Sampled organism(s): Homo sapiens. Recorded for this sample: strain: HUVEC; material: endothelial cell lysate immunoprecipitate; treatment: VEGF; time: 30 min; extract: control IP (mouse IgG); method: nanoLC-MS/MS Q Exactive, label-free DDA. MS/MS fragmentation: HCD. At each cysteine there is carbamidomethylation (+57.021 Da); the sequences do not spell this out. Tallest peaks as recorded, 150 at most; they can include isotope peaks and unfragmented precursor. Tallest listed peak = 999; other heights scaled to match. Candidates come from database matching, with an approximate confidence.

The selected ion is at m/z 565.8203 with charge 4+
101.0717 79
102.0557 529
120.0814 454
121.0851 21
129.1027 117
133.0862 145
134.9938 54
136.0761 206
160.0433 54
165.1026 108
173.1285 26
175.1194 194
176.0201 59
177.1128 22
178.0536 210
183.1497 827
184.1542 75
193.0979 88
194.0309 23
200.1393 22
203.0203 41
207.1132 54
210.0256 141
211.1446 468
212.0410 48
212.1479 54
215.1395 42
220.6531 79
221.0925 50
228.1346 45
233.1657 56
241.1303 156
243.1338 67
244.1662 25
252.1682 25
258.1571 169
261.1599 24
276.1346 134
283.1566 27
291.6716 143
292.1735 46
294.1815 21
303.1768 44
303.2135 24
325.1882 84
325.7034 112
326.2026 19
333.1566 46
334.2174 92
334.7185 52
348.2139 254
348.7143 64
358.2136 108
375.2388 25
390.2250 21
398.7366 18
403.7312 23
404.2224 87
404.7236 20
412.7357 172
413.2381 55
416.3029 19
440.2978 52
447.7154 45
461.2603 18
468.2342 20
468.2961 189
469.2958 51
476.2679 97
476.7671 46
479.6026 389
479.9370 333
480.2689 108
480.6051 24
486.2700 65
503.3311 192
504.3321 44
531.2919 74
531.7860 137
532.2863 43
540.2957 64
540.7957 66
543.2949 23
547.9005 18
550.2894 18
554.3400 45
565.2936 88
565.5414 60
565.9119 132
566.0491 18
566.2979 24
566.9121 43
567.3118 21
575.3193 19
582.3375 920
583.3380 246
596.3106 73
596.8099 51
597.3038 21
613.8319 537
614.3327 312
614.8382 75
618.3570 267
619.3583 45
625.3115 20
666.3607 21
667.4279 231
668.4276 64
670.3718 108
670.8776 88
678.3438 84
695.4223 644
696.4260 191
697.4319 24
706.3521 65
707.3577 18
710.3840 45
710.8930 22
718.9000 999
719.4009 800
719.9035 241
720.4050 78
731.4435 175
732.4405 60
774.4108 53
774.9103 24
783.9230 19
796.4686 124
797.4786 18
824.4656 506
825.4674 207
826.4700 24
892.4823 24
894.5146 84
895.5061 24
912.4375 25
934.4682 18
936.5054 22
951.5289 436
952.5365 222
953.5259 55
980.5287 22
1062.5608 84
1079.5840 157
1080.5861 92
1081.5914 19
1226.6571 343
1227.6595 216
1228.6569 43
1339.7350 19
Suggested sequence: TRPINLEPIFQGYIDSLKR (confident, 99%)
Modifications: none
Molecular formula: C103H166N28O29
Matched intensity: 86%
Cleavages seen: 17 of 18
Source protein: Keratin, type II cytoskeletal 2 epidermal (KRT2, P35908)
Location: 220-238
Fragment matches:
- 175.12: y1
- 303.21: y2
- 416.30: y3
- 503.33: y4
- 252.17: y4++
- 618.36: y5
- 731.44: y6
- 894.51: y7
- 951.53: y8
- 476.27: y8++
- 1079.58: y9
- 540.30: y9++
- 1226.66: y10
- 613.83: y10++
- 1339.74: y11
- 670.37: y11++
- 718.90: y12++
- 479.60: y12+++
- 953.53: y16++
- 258.16: b2
- 468.30: b4
- 582.34: b5
- 291.67: b5++
- 695.42: b6
- 348.21: b6++
- 824.47: b7
- 412.74: b7++
- 461.26: b8++
- 200.14: y3-NH3++
- 1062.56: y9-NH3
- 531.29: y9-H2O++
- 531.79: y9-NH3++
- 710.38: y12-NH3++
- 774.41: y13-H2O++
- 241.13: b2-NH3
- 283.16: b5-NH3++
- 403.73: b7-H2O++
- 404.22: b7-NH3++
- 440.30: a4
- 554.34: a5
- 667.43: a6
- 796.47: a7
- 183.15: PI-CO internal
- 193.10: GY-CO internal
- 211.14: PI internal
- 215.14: LE-CO internal
- 221.09: GY internal
- 228.13: IN internal
- 233.17: IF-CO internal
- 243.13: LE internal
- 261.16: IF internal
- 276.13: FQ internal
- 325.19: PIN internal
- 333.16: FQG internal
- 358.21: PIF internal
- 486.27: PIFQ internal
- 543.29: PIFQG internal
- 567.31: PINLE internal
- 101.07: Imm-Q
- 102.06: Imm-E
- 120.08: Imm-F
- 136.08: Imm-Y
- 121.09: Imm-F isotope
- 184.15: PI-CO internal isotope
- 212.15: PI internal isotope
- 292.17: b5++ isotope
- 348.71: b6++ isotope
- 404.72: b7-NH3++ isotope
- 413.24: b7++ isotope
- 469.30: b4 isotope
- 476.77: y8++ isotope
- 479.94: y12+++ isotope
- 480.27: y12+++ 2nd isotope
- 480.61: y12+++ 3rd isotope
- 504.33: y4 isotope
- 532.29: y9-NH3++ isotope
- 540.80: y9++ isotope
- 583.34: b5 isotope
- 614.33: y10++ isotope
- 614.84: y10++ 2nd isotope
- 619.36: y5 isotope
- 668.43: a6 isotope
- 670.88: y11++ isotope
- 696.43: b6 isotope
- 697.43: b6 2nd isotope
- 719.40: y12++ isotope
- 719.90: y12++ 2nd isotope
- 720.41: y12++ 3rd isotope
- 732.44: y6 isotope
- 774.91: y13-H2O++ isotope
- 797.48: a7 isotope
- 825.47: b7 isotope
- 826.47: b7 2nd isotope
- 952.54: y8 isotope
- 1080.59: y9 isotope
- 1081.59: y9 2nd isotope
- 1227.66: y10 isotope
- 1228.66: y10 2nd isotope